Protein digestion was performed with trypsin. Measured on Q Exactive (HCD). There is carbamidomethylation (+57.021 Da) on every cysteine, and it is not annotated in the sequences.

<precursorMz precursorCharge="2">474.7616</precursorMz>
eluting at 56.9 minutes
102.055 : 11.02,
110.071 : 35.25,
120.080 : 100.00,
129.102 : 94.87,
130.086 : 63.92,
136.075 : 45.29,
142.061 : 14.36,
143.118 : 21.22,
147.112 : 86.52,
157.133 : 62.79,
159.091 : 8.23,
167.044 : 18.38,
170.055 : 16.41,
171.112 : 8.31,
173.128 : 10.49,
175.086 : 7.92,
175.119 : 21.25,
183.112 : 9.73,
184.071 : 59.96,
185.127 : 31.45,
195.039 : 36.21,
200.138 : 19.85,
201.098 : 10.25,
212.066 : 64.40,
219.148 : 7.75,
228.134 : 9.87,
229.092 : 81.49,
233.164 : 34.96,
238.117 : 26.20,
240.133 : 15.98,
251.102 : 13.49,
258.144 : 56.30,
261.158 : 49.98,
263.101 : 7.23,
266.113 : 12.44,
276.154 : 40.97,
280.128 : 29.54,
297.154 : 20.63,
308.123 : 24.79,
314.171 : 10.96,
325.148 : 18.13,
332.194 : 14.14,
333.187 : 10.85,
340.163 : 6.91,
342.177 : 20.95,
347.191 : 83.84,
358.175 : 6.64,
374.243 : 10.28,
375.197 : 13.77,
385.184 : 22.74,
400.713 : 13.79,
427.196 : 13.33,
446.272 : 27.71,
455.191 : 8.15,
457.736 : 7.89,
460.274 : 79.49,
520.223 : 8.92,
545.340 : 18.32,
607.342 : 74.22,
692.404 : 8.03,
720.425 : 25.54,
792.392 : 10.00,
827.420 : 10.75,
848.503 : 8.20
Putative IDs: unassigned